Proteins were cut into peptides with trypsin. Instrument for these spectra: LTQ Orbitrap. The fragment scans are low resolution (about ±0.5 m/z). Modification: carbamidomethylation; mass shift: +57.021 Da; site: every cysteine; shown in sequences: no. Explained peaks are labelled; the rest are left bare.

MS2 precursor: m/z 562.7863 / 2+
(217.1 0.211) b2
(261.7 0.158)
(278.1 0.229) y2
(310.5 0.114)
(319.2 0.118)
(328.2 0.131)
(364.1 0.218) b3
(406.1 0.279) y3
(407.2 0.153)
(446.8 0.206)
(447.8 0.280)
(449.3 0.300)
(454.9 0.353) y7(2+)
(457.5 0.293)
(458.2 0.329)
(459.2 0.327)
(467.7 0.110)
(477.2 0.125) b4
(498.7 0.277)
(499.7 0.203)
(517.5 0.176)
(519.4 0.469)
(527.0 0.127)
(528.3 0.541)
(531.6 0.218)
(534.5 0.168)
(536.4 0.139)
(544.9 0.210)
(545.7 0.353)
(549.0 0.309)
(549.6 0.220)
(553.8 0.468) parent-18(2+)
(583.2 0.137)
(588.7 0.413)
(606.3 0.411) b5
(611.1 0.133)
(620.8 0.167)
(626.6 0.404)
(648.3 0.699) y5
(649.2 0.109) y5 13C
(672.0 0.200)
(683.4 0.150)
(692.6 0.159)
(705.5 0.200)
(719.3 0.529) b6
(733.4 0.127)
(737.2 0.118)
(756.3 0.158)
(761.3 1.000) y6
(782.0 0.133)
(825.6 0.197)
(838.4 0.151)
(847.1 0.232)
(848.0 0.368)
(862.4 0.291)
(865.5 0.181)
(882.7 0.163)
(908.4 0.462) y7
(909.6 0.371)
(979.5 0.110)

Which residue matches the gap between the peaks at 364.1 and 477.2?
The peaks are 113.1 apart, matching leucine or isoleucine (L/I) with residue mass 113.1.

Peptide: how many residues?
9 residues in total.

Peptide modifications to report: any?
No, none to report.

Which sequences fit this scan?
DTFLELQMK
Confidence: confident

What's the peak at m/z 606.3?
That peak, m/z 606.3, is b5: the first 5 residues (DTFLE), charge 1+.